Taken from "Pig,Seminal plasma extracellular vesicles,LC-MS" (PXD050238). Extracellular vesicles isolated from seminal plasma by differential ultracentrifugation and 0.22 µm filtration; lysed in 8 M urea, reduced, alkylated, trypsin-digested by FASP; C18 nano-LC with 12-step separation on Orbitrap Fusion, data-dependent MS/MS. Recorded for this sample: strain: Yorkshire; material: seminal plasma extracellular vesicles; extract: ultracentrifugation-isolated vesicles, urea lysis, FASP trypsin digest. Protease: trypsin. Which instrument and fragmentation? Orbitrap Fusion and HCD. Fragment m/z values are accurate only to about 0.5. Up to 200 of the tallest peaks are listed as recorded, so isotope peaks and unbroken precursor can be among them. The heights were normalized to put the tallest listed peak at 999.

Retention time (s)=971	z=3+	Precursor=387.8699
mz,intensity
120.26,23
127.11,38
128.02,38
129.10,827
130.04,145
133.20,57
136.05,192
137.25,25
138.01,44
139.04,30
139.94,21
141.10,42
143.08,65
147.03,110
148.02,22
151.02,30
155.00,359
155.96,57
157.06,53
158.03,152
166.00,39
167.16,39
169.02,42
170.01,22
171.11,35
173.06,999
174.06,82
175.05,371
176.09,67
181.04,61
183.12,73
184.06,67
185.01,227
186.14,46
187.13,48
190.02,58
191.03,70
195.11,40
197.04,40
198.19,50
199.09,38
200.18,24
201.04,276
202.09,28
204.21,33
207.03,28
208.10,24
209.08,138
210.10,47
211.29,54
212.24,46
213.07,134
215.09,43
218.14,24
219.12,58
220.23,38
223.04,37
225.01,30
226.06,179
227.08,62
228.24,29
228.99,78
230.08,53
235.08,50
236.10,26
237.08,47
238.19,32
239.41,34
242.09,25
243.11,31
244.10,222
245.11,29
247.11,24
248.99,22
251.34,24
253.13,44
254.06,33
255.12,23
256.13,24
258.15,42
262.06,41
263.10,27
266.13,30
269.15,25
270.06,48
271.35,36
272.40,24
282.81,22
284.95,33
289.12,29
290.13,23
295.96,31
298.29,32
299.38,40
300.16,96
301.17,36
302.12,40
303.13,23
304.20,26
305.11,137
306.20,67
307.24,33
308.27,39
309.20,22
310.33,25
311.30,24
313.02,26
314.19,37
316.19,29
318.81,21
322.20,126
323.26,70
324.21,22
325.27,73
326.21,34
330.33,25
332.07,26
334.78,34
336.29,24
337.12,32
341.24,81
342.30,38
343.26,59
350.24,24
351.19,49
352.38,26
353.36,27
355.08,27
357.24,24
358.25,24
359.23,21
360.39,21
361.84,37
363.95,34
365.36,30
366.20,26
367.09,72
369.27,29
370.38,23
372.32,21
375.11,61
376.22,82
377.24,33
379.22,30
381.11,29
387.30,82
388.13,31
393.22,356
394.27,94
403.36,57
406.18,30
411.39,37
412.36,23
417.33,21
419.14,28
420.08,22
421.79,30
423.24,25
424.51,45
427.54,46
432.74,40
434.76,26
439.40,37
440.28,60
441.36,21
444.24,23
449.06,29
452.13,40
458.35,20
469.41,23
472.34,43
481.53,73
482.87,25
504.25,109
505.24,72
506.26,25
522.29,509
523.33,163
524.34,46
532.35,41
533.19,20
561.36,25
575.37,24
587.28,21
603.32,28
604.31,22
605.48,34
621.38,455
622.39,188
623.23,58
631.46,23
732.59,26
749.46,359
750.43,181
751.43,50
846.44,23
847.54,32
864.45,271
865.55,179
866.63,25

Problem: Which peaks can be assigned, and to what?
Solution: y1 at 175.05 | y2 at 322.20 | y3 at 393.22 | y4 at 522.29 | y5 at 621.38 | y6 at 749.46 | y7 at 864.45 | b2 at 201.04 | y1-NH3 at 158.03 | y2-NH3 at 305.11 | y4-H2O at 504.25 | a2 at 173.06 | y3-NH3 or b7-H2O(2+) at 376.22 | y3 isotope at 394.27 | y4 isotope at 523.33 | y5 isotope at 622.39 | y6 isotope at 750.43 | y7 isotope at 865.55

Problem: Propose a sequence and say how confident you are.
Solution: AEPDKVEAFR
P(correct): 0.99
Could also be: none in contention

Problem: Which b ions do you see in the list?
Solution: b2.

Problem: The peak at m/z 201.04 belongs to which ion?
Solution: You are looking at b2 at m/z 201.04, which corresponds to the first 2 residues (AE), charge 1+.

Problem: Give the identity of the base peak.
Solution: The peak at m/z 173.06 is assigned to a2, which represents the first 2 residues (AE), charge 1+, minus CO.

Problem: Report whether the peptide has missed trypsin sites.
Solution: Missed cleavages: 1; C-terminal to K5.